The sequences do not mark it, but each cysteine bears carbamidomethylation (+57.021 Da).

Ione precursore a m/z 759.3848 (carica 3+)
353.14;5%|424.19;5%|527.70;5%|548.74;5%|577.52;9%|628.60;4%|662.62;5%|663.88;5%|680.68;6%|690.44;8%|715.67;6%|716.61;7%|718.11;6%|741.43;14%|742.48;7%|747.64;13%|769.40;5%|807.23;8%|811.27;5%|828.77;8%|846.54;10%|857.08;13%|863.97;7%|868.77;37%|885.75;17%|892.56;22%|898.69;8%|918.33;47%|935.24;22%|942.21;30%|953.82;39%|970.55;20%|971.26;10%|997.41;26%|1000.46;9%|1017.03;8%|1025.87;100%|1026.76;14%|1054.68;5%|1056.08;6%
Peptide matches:
- [+26.0157]-EAGSAVDAVFESIQNSLAKGEK	30%
- something unlisted	70%
Neutral mass: 2275.133 Da
Identified fragments:
353.14  b4-H2O
811.27  y15++
846.54  y8
863.97  b17-H2O++
868.77  y16++
918.33  y17++
953.82  y18++
997.41  y19++
1025.87  y20++

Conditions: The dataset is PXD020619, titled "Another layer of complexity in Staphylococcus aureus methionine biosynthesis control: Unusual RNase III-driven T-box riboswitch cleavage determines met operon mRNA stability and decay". Origin (species): Staphylococcus aureus subsp. aureus str. Newman. Sample conditions: strain: Newman; material: cells; medium: chemically defined medium without methionine; treatment: methionine addition after methionine deprivation; dose: 10 mM methionine. Protease for the digest: trypsin. Fragment tolerance: 0.5 m/z.